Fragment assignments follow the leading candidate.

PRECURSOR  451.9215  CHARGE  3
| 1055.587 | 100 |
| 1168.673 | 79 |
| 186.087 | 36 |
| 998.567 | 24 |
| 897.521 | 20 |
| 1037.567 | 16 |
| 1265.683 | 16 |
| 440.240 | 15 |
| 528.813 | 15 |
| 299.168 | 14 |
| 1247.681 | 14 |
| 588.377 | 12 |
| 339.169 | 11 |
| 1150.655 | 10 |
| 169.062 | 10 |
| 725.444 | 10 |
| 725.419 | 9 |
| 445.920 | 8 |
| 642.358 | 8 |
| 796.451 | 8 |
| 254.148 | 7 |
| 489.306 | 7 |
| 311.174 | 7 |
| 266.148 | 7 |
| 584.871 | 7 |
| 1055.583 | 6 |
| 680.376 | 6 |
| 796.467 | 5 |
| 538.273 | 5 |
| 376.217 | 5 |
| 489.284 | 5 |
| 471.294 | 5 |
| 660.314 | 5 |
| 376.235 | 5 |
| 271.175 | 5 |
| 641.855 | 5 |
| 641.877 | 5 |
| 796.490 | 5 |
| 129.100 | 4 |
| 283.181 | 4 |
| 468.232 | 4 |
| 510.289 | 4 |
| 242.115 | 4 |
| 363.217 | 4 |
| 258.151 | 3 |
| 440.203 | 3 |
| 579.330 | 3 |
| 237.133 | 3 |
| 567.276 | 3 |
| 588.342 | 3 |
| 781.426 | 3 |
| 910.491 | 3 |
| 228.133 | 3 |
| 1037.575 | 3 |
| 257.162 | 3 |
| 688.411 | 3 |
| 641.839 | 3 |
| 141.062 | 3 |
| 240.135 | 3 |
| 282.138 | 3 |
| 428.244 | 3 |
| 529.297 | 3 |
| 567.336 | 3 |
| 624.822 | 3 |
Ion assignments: {"b2-NH3": 169.062, "b2": 186.087, "int NL": 228.133, "int HV": 237.133, "y2-H2O": 257.162, "a3": 271.175, "b3": 299.168, "b4-NH3": 339.169, "y6^2+": 363.217, "y3": 376.217, "y12^3+": 428.244, "precursor-H2O^3+": 445.920, "y4-H2O": 471.294, "y4": 489.306, "y5": 588.377, "y12^2+": 641.855, "y6": 725.419, "y7": 796.467, "y8": 897.521, "y9": 998.567, "y10-H2O": 1037.575, "y10": 1055.583, "y11-H2O": 1150.655, "y11": 1168.673, "y12-NH3": 1265.683}
Possible peptides: {"ANLGTTAHVLTQK": 0.99}
Mods: none
Theoretical neutral mass: 1352.7412 Da
Precursor error: +1.1 ppm
Bonds covered: 10 of 12
Protein: Vacuolar protein-sorting-associated protein 4 (D915_001141, A0A4E0RIW6)
Position in protein: 313-325
Protein's organism: Fasciola hepatica
Measured neutral mass: 1352.743 Da
Order not shown by the fragments: T11-K13

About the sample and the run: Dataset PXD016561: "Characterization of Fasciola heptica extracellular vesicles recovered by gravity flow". Origin (species): Fasciola hepatica. Sample conditions: material: extracellular vesicles from excretory-secretory products; time: adult stage, 5 h culture; extract: gravity flow dialysis isolation. Enzymatic digestion was performed using trypsin.